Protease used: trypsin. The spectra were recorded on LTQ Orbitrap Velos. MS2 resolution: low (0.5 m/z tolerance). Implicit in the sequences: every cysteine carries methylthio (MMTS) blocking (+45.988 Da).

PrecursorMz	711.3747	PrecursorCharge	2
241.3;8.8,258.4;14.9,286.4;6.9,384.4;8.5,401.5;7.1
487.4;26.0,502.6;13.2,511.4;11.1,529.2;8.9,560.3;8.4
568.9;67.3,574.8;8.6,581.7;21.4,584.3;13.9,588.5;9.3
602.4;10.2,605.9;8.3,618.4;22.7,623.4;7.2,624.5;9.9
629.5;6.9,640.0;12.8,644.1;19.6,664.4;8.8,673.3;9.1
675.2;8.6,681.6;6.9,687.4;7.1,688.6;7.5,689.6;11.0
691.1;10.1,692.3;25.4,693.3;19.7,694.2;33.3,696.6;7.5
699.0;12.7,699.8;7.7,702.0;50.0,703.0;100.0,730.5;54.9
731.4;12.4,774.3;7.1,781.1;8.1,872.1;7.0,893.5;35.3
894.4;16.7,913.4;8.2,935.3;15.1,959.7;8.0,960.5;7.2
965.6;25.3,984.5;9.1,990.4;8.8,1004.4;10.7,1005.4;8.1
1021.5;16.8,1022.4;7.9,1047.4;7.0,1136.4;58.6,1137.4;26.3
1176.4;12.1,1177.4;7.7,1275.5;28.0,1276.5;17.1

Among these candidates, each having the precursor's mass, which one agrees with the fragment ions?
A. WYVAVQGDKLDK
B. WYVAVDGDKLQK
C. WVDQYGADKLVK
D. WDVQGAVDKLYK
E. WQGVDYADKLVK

Answer: C, WVDQYGADKLVK. Matches (b and y ions) = 5 for A, 4 for B, 18 for C, 7 for D and 8 for E.

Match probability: 0.99
Ions assigned: 487.4 y4, 511.4 y9^2 or b4-H2O, 529.2 b4, 568.9 y10^2, 584.3 y5-H2O, 602.4 y5, 618.4 y11^2, 664.4 a5, 673.3 y6, 675.2 b5-NH3, 692.3 b5, 702.0 precursor-H2O^2, 730.5 y7, 731.4 y7 M+1, 893.5 y8, 894.4 y8 M+1, 935.3 b8, 1004.4 y9-NH3, 1005.4 y9-NH3 M+1, 1021.5 y9, 1022.4 y9 M+1, 1136.4 y10, 1137.4 y10 M+1, 1176.4 b10, 1177.4 b10 M+1, 1275.5 b11, 1276.5 b11 M+1